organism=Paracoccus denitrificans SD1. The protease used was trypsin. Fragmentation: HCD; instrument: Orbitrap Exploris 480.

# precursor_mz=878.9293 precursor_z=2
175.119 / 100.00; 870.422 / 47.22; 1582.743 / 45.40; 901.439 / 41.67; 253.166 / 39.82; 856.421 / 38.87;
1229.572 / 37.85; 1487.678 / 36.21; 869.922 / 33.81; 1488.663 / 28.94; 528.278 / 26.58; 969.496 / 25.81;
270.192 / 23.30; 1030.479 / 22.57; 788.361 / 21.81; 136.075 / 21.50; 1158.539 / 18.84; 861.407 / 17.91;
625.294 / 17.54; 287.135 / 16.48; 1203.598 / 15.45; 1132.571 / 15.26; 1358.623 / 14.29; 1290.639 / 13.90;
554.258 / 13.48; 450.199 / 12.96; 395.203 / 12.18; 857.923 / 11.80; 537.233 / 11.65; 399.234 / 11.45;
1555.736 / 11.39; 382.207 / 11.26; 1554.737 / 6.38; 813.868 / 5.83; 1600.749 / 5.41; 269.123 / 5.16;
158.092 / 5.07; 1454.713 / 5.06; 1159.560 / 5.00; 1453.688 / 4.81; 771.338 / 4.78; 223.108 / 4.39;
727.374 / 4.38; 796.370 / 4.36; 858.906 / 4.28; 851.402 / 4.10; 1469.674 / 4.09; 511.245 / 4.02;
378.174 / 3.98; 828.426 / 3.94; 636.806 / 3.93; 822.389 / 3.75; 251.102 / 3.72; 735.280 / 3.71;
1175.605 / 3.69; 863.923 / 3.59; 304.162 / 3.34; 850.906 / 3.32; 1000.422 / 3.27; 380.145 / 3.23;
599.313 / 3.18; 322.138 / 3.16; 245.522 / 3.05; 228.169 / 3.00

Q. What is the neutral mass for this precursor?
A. Subtract 1.00728 from the m/z and multiply the result by 2: 1755.844 Da.

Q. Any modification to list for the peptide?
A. The answer is no.

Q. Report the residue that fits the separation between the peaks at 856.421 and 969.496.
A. That is a gap of 113.075, so it matches leucine or isoleucine (L/I) (residue mass 113.084).

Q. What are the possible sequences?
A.
- LREEAQEIYASYER, very strong

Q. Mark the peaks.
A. {"175.119": "y1", "304.162": "y2", "554.258": "y4", "625.294": "y5", "788.361": "y6", "901.439": "y7", "1030.479": "y8", "1158.539": "y9", "1229.572": "y10", "1358.623": "y11", "1487.678": "y12", "822.389": "y13++", "270.192": "b2", "399.234": "b3", "528.278": "b4", "599.313": "b5", "727.374": "b6", "856.421": "b7", "969.496": "b8", "1132.571": "b9", "1203.598": "b10", "1290.639": "b11", "1453.688": "b12", "1582.743": "b13", "158.092": "y1-NH3", "287.135": "y2-NH3", "450.199": "y3-NH3", "537.233": "y4-NH3", "771.338": "y6-NH3", "1469.674": "y12-H2O", "813.868": "y13-NH3++", "253.166": "b2-NH3", "382.207": "b3-NH3", "511.245": "b4-NH3", "636.806": "b11-H2O++", "828.426": "a7", "1175.605": "a10", "1554.737": "a13", "869.922": "prec-H2O++", "870.422": "prec-NH3++", "223.108": "int SY-CO", "251.102": "int SY", "322.138": "int YAS", "380.145": "int SYE", "136.075": "immonium Y", "1555.736": "a13 M+1"}